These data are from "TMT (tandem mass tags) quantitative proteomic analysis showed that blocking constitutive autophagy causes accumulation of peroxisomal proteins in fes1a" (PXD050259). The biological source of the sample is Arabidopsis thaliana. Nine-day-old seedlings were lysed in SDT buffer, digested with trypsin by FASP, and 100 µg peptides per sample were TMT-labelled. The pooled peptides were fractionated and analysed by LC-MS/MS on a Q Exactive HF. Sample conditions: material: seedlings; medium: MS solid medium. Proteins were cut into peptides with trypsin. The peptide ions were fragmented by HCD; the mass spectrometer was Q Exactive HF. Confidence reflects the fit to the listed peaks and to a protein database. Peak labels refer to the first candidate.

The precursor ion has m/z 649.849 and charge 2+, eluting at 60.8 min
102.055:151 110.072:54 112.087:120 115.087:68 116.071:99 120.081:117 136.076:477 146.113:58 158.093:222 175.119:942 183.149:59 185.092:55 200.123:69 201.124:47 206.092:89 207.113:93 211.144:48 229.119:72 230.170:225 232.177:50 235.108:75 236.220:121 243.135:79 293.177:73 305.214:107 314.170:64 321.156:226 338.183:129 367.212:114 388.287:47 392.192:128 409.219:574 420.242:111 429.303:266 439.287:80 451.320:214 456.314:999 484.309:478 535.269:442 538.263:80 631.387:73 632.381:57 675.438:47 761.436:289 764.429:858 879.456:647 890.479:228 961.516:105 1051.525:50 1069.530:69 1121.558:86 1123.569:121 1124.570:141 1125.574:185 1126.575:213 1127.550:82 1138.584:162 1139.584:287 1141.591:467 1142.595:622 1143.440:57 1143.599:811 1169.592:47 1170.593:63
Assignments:
175.12 → y1
764.43 → y6
879.46 → y7
409.22 → y3
136.08 → Imm-Y
535.27 → b2
761.44 → b4
890.48 → b5
321.16 → y2-NH3
158.09 → y1-NH3
1126.58 → b7 iso2
1125.57 → b7 iso1
102.06 → Imm-E
1124.57 → b7
338.18 → y2
392.19 → y3-NH3
112.09 → Imm-R-NH3
420.24 → b1
305.21 → cleaved tag
961.52 → b6
207.11 → AY-CO internal
538.26 → y4
243.14 → LE internal
235.11 → AY internal
229.12 → DI internal
314.17 → LEA internal
201.12 → DI-CO internal
Best match: [TMTpro]-DDILEAYR - almost certain
PTMs: a TMTpro tag on the N-terminus
Chemical formula: C51[13C]7H92N12[15N]2O19
Calculated monoisotopic mass: 1297.6839 Da
Matched intensity: 51%